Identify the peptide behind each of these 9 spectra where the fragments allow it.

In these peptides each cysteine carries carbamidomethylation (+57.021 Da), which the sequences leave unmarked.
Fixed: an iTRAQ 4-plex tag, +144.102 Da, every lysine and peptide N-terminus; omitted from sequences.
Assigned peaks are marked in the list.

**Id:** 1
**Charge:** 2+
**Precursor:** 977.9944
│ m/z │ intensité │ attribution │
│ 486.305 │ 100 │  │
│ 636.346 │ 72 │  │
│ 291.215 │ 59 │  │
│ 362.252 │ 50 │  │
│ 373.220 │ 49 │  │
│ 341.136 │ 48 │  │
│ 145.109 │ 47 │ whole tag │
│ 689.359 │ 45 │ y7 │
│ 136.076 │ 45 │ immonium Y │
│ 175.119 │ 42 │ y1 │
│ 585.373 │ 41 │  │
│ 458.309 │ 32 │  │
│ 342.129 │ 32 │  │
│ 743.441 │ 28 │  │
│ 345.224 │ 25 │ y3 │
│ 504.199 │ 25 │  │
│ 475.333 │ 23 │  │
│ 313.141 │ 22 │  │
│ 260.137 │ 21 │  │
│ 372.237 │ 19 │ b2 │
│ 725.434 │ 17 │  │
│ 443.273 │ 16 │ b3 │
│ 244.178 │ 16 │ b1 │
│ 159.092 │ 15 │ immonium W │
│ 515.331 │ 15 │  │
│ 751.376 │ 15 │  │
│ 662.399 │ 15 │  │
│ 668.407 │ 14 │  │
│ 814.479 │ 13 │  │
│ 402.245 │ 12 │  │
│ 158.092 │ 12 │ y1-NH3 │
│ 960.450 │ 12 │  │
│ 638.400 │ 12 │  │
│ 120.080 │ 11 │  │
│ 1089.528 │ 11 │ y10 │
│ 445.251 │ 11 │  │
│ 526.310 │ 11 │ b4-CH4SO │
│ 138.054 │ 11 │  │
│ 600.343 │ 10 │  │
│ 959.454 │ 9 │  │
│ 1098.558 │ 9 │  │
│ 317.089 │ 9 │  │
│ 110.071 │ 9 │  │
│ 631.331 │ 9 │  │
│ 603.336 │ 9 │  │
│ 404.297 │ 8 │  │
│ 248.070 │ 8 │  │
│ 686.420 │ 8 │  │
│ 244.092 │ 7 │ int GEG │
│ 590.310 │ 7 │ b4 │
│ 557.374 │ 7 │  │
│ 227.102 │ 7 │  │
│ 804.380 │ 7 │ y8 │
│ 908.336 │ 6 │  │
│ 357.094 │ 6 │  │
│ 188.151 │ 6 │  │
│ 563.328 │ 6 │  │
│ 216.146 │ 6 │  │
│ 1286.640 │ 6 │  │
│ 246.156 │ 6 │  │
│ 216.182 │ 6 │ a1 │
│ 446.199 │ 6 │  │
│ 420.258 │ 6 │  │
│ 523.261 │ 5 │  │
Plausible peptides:
  VQAM(+15.99)YIWVDGTGEGLR 99%

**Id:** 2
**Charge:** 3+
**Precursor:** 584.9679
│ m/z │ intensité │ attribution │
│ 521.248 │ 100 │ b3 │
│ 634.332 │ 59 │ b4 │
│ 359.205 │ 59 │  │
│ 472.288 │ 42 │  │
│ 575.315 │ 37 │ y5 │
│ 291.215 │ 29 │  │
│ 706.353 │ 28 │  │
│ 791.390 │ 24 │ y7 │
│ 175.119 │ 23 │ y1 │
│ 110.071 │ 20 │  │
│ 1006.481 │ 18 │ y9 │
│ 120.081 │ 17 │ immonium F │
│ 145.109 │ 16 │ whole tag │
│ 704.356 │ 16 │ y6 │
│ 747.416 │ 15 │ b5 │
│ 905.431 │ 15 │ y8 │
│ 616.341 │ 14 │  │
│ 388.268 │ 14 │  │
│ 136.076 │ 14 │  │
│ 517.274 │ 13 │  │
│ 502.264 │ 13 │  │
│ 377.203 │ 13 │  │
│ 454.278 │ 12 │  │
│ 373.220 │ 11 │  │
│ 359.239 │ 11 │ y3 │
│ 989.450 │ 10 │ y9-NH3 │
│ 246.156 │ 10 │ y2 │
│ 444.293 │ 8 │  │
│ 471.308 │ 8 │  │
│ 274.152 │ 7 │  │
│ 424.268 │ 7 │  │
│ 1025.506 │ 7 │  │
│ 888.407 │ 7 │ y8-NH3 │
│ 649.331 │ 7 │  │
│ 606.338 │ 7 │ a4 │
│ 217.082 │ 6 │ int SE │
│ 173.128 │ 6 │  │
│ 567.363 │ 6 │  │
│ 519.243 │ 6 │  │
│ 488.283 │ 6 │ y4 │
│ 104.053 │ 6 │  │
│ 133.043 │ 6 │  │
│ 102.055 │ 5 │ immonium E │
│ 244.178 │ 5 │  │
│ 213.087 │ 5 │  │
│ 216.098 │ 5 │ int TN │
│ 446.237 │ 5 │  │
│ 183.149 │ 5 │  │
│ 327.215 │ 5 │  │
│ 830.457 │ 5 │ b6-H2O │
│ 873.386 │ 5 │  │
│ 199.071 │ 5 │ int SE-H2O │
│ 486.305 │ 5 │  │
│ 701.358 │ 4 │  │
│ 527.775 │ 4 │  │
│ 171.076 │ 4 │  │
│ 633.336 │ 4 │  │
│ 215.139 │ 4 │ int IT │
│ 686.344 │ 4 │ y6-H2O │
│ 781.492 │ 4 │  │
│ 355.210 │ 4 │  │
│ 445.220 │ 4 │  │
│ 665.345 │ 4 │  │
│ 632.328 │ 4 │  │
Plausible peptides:
  FNDLITNSESEIAR 99%

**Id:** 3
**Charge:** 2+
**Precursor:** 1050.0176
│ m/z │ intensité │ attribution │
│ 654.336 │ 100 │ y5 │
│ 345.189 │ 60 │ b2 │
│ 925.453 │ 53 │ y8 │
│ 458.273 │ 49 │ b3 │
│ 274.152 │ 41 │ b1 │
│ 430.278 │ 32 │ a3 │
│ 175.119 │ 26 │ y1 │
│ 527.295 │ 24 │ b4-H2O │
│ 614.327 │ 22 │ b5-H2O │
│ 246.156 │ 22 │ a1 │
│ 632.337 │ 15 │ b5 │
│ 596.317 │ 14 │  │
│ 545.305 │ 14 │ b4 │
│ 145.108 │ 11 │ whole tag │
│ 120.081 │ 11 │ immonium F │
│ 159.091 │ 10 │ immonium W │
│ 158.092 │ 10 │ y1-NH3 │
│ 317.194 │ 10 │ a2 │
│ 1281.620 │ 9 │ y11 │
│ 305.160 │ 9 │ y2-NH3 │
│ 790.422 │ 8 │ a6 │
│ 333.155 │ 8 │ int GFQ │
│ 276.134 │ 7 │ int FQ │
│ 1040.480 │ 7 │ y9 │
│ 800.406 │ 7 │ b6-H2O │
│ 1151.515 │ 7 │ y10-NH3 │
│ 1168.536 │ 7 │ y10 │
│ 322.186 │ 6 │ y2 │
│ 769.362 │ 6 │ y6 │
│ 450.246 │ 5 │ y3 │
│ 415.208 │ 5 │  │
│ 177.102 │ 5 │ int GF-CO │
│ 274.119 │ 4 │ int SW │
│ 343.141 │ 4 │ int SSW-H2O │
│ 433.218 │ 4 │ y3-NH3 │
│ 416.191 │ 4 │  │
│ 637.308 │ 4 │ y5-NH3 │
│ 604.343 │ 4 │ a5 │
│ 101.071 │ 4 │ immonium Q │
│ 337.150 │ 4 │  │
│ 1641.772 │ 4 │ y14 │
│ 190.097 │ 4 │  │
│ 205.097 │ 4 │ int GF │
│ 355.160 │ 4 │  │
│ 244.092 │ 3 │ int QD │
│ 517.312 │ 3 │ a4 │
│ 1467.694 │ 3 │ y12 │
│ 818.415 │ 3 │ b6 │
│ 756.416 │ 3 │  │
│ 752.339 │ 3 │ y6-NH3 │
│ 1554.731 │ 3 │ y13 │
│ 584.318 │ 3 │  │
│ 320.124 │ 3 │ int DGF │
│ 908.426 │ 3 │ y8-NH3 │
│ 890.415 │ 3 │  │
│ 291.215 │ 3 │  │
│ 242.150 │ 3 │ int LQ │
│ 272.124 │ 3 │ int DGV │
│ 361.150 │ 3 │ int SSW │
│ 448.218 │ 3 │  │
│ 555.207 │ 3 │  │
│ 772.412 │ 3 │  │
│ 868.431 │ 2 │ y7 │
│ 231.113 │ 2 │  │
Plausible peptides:
  EALSSWLQDGVDGFQFR 99%

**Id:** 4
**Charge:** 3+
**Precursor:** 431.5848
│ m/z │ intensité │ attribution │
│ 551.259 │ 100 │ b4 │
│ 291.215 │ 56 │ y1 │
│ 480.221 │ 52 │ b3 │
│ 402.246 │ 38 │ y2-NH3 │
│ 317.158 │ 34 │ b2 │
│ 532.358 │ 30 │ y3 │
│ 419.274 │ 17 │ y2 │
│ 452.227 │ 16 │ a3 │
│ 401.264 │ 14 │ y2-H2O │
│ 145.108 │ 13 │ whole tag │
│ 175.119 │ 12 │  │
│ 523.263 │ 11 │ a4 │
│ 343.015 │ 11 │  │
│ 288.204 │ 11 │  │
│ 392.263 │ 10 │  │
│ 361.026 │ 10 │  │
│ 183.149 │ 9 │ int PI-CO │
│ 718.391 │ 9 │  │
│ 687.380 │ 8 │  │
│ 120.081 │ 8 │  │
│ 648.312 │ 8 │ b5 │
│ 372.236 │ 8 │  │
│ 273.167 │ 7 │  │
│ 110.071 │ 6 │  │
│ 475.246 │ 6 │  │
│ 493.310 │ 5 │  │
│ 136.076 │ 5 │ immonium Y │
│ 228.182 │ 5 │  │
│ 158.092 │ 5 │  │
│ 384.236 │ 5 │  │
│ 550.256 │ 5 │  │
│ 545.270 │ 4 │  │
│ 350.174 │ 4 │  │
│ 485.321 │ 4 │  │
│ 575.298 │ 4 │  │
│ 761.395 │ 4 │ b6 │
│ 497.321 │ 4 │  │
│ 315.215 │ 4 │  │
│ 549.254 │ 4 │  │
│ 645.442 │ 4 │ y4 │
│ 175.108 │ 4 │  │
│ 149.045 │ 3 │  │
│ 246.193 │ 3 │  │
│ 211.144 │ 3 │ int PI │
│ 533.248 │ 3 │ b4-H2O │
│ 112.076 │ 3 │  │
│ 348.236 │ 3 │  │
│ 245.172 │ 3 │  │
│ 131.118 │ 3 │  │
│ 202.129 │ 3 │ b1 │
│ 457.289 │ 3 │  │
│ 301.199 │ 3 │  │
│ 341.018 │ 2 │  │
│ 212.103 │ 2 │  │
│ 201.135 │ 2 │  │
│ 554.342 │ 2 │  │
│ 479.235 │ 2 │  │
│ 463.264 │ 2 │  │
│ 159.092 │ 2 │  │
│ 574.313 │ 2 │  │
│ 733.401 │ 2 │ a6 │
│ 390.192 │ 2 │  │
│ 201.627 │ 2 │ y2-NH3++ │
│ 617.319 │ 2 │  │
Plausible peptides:
  GDYAPILQK 50%
  GDYAPIIQK 50%
Leucine and isoleucine cannot be told apart here.

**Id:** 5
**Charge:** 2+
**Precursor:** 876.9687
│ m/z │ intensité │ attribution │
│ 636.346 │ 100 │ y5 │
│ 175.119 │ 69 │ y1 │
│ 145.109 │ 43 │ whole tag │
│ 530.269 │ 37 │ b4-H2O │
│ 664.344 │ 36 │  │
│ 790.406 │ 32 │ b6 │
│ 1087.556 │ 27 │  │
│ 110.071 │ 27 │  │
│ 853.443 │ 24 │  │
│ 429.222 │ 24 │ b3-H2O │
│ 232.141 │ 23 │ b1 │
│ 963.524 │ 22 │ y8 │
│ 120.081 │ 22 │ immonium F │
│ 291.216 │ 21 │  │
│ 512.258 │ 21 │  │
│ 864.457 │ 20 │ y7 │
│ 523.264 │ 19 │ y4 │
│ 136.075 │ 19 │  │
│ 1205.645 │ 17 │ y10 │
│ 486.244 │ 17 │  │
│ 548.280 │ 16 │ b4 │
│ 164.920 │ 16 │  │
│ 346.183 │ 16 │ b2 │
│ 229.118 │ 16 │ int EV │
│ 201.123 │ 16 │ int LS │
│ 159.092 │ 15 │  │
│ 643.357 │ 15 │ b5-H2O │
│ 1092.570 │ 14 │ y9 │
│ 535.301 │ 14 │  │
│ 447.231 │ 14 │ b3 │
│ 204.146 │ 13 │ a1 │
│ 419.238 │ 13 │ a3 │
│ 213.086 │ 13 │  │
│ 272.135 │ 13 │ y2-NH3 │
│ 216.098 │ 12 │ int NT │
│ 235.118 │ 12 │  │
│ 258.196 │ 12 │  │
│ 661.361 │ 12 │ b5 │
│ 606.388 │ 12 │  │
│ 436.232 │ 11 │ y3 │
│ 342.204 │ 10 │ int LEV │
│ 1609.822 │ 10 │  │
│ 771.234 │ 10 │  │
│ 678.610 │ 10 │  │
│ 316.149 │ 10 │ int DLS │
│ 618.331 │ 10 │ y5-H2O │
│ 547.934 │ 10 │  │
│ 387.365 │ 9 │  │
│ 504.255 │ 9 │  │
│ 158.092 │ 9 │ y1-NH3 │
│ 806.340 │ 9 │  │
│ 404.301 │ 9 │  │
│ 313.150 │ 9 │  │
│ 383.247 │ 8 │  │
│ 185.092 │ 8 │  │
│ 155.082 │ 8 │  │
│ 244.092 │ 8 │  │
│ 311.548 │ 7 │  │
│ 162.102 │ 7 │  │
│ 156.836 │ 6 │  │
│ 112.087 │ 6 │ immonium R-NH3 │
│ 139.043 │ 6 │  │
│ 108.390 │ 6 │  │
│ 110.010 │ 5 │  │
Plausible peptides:
  SNTTLEVLDLSFNR 99%

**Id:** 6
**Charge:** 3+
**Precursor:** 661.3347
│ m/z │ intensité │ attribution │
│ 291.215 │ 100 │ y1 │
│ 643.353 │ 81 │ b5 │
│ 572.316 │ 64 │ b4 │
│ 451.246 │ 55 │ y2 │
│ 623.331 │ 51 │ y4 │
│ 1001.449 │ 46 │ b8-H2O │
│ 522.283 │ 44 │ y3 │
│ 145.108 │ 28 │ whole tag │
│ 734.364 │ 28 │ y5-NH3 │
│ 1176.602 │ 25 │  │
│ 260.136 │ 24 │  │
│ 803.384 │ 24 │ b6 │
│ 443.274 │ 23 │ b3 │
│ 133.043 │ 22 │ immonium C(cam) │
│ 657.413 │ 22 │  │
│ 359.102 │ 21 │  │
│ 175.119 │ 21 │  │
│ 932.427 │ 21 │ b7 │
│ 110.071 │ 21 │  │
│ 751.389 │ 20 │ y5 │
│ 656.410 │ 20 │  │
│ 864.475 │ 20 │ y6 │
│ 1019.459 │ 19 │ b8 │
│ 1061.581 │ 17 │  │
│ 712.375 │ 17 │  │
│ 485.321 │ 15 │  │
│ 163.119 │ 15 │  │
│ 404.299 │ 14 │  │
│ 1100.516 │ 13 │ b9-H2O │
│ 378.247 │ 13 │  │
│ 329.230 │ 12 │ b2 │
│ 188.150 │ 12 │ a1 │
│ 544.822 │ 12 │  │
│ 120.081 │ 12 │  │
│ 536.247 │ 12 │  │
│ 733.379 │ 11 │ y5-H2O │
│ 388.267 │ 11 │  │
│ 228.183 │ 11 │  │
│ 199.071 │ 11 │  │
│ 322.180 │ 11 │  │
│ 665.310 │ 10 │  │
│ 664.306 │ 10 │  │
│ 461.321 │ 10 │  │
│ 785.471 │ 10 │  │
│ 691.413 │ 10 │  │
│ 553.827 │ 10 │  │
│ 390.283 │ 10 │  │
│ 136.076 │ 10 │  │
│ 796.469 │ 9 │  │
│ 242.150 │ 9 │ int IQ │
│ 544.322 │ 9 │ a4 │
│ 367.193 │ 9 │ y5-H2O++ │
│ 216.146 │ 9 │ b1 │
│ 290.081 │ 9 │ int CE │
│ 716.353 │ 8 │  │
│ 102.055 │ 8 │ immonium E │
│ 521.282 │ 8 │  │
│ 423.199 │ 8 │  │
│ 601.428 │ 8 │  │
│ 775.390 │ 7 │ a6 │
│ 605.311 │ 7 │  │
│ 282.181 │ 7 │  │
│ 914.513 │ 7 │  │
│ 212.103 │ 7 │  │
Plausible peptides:
  ALNEACESVIQTACK 99%

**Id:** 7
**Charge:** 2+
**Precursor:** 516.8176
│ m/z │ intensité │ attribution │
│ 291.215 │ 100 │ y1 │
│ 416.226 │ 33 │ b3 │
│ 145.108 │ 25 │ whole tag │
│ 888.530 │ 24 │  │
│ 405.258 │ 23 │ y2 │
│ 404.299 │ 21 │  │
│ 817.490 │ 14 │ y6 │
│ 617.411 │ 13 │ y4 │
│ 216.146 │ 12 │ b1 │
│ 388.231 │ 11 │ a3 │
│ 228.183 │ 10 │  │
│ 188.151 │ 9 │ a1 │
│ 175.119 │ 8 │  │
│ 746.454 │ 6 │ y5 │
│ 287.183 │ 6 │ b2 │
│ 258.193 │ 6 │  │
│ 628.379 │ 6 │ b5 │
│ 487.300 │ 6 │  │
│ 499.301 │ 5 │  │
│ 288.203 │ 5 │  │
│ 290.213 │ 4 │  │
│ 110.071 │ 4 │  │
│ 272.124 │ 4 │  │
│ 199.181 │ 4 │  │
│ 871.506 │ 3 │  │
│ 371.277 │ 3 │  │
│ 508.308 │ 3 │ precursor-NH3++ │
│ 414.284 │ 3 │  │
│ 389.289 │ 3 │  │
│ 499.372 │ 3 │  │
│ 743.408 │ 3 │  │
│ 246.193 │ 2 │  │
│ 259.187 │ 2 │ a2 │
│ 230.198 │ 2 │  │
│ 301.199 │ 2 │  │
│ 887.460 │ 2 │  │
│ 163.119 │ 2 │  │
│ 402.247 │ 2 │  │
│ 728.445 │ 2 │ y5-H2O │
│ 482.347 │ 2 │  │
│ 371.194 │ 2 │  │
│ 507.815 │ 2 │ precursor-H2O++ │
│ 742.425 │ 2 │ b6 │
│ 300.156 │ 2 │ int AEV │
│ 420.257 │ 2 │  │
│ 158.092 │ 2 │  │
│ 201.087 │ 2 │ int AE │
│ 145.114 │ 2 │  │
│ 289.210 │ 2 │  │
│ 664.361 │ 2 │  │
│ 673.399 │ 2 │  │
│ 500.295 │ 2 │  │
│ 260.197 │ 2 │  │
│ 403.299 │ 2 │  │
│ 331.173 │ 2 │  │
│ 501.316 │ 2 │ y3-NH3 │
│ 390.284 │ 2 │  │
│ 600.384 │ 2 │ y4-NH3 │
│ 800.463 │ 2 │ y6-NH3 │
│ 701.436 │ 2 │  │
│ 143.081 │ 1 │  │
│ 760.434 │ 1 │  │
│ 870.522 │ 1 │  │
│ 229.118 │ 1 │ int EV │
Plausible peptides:
  AAEVLNK 90%

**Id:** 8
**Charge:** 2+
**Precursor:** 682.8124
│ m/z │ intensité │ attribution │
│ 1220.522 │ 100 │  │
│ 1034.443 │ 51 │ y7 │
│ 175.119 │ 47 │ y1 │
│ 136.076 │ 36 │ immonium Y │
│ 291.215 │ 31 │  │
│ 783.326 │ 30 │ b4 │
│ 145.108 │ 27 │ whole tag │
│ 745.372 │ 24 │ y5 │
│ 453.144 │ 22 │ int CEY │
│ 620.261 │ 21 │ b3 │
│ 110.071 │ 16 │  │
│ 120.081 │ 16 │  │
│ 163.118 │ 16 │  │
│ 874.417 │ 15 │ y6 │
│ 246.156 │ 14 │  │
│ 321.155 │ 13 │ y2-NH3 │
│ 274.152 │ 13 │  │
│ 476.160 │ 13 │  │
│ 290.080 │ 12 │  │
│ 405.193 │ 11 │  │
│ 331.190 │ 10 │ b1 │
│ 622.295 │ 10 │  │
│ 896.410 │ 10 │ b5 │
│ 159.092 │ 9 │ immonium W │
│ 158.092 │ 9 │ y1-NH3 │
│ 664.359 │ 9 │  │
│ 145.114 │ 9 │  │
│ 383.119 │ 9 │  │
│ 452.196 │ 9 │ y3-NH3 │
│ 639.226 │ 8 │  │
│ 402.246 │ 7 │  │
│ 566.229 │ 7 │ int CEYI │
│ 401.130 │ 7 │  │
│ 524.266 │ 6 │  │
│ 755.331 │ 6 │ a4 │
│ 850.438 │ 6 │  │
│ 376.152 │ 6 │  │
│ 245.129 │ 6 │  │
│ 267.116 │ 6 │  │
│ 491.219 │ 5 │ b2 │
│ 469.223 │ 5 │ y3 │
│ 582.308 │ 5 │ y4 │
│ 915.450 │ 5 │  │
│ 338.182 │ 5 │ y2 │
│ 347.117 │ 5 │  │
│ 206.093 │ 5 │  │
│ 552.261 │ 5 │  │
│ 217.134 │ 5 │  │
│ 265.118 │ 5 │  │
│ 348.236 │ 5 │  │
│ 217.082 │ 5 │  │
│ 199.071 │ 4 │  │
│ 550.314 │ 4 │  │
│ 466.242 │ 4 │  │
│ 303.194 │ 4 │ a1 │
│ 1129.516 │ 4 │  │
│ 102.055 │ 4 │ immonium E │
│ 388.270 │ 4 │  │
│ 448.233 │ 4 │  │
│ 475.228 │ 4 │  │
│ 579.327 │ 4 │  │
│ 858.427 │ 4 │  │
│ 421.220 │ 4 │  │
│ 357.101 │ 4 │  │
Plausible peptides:
  WCEYIMYR 99%

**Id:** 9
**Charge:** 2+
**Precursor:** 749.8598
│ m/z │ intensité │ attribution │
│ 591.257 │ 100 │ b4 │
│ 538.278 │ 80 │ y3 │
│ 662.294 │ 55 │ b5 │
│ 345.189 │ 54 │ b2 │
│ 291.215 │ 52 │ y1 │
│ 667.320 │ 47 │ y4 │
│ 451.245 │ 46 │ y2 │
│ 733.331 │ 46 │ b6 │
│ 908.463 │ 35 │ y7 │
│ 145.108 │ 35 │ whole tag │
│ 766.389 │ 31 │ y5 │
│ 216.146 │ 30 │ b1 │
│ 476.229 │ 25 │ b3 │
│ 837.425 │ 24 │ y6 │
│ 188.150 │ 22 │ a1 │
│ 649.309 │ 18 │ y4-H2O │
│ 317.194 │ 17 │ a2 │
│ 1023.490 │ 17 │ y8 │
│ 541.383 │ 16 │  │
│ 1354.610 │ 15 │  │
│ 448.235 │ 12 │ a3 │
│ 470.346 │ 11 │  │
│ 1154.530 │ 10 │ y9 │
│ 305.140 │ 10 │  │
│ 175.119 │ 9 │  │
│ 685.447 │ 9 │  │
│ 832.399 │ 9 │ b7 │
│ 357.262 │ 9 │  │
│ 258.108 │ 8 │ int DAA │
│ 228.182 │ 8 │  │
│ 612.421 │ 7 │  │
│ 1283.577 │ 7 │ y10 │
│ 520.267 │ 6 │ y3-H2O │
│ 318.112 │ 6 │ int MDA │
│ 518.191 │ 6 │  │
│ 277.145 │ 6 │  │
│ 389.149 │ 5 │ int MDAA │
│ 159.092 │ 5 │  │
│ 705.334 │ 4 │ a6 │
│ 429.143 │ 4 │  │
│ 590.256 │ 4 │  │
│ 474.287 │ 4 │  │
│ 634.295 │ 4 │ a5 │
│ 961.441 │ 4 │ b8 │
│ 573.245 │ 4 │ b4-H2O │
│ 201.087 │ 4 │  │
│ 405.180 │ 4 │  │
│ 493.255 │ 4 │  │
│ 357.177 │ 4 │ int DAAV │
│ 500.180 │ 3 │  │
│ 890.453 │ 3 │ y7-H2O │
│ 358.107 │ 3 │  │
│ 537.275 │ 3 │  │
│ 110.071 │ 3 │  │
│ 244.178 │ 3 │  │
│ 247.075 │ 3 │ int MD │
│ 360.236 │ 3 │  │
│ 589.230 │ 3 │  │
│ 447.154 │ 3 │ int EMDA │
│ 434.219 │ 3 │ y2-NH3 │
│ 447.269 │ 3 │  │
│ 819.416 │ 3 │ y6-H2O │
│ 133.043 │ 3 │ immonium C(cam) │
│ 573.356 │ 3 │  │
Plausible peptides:
  AEMDAAVESCK 99%

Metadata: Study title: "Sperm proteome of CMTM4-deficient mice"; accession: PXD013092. This one is from Mus musculus. Sample conditions: material: sperm; itraq mix: Cmtm4 knockout and wild type. The protease here was trypsin. Spectrometer: Q Exactive.